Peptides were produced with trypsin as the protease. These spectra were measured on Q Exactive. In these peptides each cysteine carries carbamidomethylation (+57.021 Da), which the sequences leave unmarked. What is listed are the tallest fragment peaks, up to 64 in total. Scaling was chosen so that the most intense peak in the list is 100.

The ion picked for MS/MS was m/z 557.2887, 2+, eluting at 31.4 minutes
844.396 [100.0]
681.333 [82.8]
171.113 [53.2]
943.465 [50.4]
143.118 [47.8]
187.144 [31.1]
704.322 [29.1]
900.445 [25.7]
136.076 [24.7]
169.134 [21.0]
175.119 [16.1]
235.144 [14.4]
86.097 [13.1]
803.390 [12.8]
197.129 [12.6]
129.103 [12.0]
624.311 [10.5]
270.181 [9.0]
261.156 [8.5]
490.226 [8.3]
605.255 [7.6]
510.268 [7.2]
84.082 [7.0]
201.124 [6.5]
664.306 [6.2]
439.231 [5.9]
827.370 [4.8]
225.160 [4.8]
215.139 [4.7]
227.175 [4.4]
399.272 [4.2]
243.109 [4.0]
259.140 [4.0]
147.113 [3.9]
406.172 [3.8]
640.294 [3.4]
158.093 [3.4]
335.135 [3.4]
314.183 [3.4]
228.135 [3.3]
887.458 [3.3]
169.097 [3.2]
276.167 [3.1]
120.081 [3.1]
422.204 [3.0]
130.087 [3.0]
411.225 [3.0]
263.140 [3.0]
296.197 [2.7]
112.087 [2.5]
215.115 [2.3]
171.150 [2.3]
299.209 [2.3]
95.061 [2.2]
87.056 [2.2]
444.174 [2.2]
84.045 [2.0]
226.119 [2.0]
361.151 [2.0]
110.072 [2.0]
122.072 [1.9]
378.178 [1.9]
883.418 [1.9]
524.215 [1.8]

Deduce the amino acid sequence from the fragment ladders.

The precursor at m/z 557.2887, charge 2+, has a neutral mass of 1112.563 Da.

The y-ion series, read from the C-terminus, with a start of 19.018 (water plus a proton):
y1 175.119: +156.101 = R
y2 276.167: +101.048 = T
y3 439.231: +163.064 = Y
y4 510.268: +71.037 = A
y5 624.311: +114.043 = N
y6 681.333: +57.022 = G
y7 844.396: +163.063 = Y
y8 943.465: +99.069 = V
Step from the last y ion to MH+: 170.11 = possibly A + V, or G + L/I

b series, N-terminal end first, starting from the mass of a proton (1.007):
b2 171.113: +170.106 = possibly A + V, or G + L/I
b3 270.181: +99.068 = V

Putting the steps together: <gap 170.106>VYGNAYTR. This is not a full sequence.

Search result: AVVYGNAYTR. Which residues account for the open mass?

- AV: calculated 170.106, observed 170.106
Calculated mass 1112.561 Da; observed 1112.563 Da.

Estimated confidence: almost certain
Labelled peaks:
87.056: imm N
112.087: imm R-17
136.076: imm Y
143.118: a2
158.093: y1-17
171.113: b2
175.119: y1
235.144: VY-28 internal
243.109: GNA internal
259.140: y2-17
263.140: VY internal
270.181: b3
276.167: y2
335.135: YGN internal
406.172: YGNA internal
422.204: y3-17
439.231: y3
510.268: y4
624.311: y5
664.306: y6-17
681.333: y6
827.370: y7-17
844.396: y7
943.465: y8
Likely interfering peptide: TLPVVDNDNK (2+), giving y1 147.113, b2 215.139, y2 261.156, y4 490.226, y5 605.255, y6 704.322, y7 803.390, y8 900.445